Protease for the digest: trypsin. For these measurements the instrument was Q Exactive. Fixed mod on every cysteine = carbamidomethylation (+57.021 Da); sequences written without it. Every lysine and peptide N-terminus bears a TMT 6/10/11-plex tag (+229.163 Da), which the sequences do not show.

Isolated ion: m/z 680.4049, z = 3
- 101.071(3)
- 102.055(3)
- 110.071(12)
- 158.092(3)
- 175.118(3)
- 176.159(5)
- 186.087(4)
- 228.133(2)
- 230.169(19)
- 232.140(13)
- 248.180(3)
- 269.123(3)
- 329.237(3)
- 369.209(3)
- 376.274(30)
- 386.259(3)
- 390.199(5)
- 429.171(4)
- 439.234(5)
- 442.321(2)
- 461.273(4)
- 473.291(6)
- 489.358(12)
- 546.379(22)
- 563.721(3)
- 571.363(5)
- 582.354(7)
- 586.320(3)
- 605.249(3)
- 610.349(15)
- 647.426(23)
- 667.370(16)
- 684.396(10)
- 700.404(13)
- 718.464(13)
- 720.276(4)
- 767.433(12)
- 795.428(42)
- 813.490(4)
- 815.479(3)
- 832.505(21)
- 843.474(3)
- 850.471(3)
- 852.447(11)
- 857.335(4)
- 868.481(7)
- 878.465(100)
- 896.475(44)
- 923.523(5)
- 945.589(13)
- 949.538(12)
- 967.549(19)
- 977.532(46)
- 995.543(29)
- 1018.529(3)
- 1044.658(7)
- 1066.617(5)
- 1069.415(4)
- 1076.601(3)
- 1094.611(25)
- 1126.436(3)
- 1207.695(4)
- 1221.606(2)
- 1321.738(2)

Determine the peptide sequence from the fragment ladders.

Taking the precursor at m/z 680.4049 with its charge of 3+, we get a neutral mass of 2038.193 Da.

In the y series, reading runs from the C-terminus and begins at water plus a proton (19.018):
y1 376.274: +357.256 = K(+229.16)
y2 489.358: +113.084 = L/I
y3 546.379: +57.021 = G
y4 647.426: +101.047 = T
y5 718.464: +71.038 = A
y6 832.505: +114.041 = N
y7 945.589: +113.084 = L/I
y8 1044.658: +99.069 = V
End of the y ladder to MH+: 994.54 = an unread stretch

In the b series, reading runs from the N-terminus and begins at a proton (1.007):
b ion 386.259: +385.252 = perhaps R, or G + V, after taking off the terminal +229.16 (order unknown)
b ion 473.291: +87.032 = S
b ion 610.349: +137.058 = H
b ion 667.370: +57.021 = G
b ion 795.428: +128.058 = Q
b ion 896.475: +101.047 = T
b ion 995.543: +99.068 = V
b ion 1094.611: +99.068 = V
b ion 1207.695: +113.084 = L/I
b ion 1321.738: +114.043 = N

Putting the steps together: (385.252 Da)SHGQTVVLNATGLK. This is not a full sequence. L stands for leucine or isoleucine, which have the same mass.

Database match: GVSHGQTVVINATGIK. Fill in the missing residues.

[TMT6plex]-GV weighs 385.253, for the gap of 385.252.
Whole peptide: calculated 2038.194 Da, measured 2038.193.

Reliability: very strong, 99%
Ion assignments:
mz,ion
101.071,Imm-Q
110.071,Imm-H
158.092,int(GQ-CO)
186.087,int(GQ)
228.133,int(IN)
230.169,intact tag
376.274,y(1)
386.259,b(2)
473.291,b(3)
489.358,y(2)
546.379,y(3)
582.354,a(4)
610.349,b(4)
647.426,y(4)
667.370,b(5)
718.464,y(5)
767.433,a(6)
795.428,b(6)
815.479,y(6)-NH3
832.505,y(6)
868.481,a(7)
878.465,b(7)-H2O
896.475,b(7)
945.589,y(7)
967.549,a(8)
977.532,b(8)-H2O
995.543,b(8)
1044.658,y(8)
1066.617,a(9)
1076.601,b(9)-H2O
1094.611,b(9)
1207.695,b(10)
1321.738,b(11)